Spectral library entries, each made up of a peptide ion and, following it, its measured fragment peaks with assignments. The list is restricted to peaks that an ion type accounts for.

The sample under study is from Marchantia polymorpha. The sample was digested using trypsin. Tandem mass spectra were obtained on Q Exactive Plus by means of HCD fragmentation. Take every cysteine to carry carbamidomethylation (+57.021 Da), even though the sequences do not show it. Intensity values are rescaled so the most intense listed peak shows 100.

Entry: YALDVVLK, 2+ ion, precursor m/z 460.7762
129.102 5 y1-H2O
130.086 3 y1-NH3
136.075 100 Imm-Y
147.112 9 y1
157.133 2 int. AL-CO
171.147 1 int. VV-CO
185.128 1 int. AL
199.144 2 int. VV
201.123 1 int. LD-CO
207.112 45 a2
215.102 3 int. DV
229.117 1 int. LD
235.107 19 b2
242.185 2 y2-H2O
260.196 12 y2
300.154 4 int. ALD
314.169 5 int. DVV
328.186 10 int. LDV
359.264 7 y3
427.255 7 int. LDVV
458.332 7 y4
573.358 10 y5
686.443 30 y6
757.480 22 y7
P(correct): 99%

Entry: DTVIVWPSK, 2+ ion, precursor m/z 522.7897
129.102 26 y1-H2O
130.086 15 y1-NH3
147.112 40 y1
159.091 13 Imm-W
189.086 34 a2
199.071 21 b2-H2O
217.081 29 b2
234.145 10 y2
298.139 43 b3-H2O
313.186 7 y3-H2O
316.149 18 b3
331.197 100 y3
429.233 6 b4
499.267 6 y4-H2O
500.251 6 y4-NH3
517.276 38 y4
616.343 37 y5
729.427 43 y6
828.495 14 y7
P(correct): 99%

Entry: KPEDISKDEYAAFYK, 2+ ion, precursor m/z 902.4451
120.081 6 Imm-F
129.102 31 y1-H2O
130.086 7 y1-NH3
136.075 12 Imm-Y
147.113 21 y1
209.128 5 b2-NH3
226.155 21 b2
310.176 48 y2
337.187 9 b3-H2O
342.130 11 int. PED
355.196 8 b3
457.244 33 y3
470.227 13 b4
528.282 15 y4
555.313 8 a5
583.306 25 b5
599.318 9 y5
603.295 6 b10++
670.337 11 b6
674.329 11 b12++
725.352 16 y12++
738.850 11 b13-H2O++
747.863 25 b13++
762.370 8 y6
789.871 12 y13++
798.436 6 b7
820.391 8 b14-H2O++
829.394 21 b14++
838.395 100 y14++
891.426 9 y7
893.441 87 prec-H2O++
913.451 9 b8
1006.454 15 y8
1042.521 7 b9
1134.543 7 y9
1205.561 8 b10
1221.581 37 y10
1276.602 13 b11
1334.659 15 y11
1347.635 17 b12
1449.669 14 y12
1494.709 27 b13
1578.723 11 y13
1675.755 16 y14
P(correct): 99%